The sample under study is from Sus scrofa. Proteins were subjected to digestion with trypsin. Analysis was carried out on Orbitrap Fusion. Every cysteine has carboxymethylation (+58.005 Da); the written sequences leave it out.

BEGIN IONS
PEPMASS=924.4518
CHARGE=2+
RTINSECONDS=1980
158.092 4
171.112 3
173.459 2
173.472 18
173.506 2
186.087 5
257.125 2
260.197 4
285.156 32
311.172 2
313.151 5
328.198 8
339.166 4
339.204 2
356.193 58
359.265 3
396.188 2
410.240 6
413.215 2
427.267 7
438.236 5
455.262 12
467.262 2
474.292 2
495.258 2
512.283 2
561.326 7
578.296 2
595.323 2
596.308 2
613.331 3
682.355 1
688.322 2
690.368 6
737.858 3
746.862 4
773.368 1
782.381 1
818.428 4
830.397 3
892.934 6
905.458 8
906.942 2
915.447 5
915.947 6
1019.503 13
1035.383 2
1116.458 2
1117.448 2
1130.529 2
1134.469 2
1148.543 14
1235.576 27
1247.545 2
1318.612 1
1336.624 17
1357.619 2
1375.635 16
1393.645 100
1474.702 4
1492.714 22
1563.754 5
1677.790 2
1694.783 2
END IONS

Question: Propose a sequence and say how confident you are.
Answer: AVNAVGTSENSQESDVIK - confident

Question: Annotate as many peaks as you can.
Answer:
- internal NA-CO, 158.092
- b2, 171.112
- internal NA, 186.087
- y2, 260.197
- b3, 285.156
- a4, 328.198
- b4-NH3, 339.166
- b4, 356.193
- y3, 359.265
- a5, 427.267
- b5-NH3, 438.236
- b5, 455.262
- y4, 474.292
- b6-NH3, 495.258
- b6, 512.283
- y5, 561.326
- b7-H2O, 595.323
- b7-NH3, 596.308
- b7, 613.331
- b8-H2O, 682.355
- y13-H2O^2, 688.322
- y6, 690.368
- y14-H2O^2, 737.858
- y14^2, 746.862
- y15-H2O^2, 773.368
- y15^2, 782.381
- y7, 818.428
- y16-H2O^2, 830.397
- y8, 905.458
- parent-H2O^2, 915.447
- parent-NH3^2, 915.947
- y9, 1019.503
- y10-H2O, 1130.529
- y10, 1148.543
- y11, 1235.576
- y12-H2O, 1318.612
- y12, 1336.624
- y13-H2O, 1375.635
- y13, 1393.645
- y14-H2O, 1474.702
- y14, 1492.714
- y15, 1563.754
- y16, 1677.790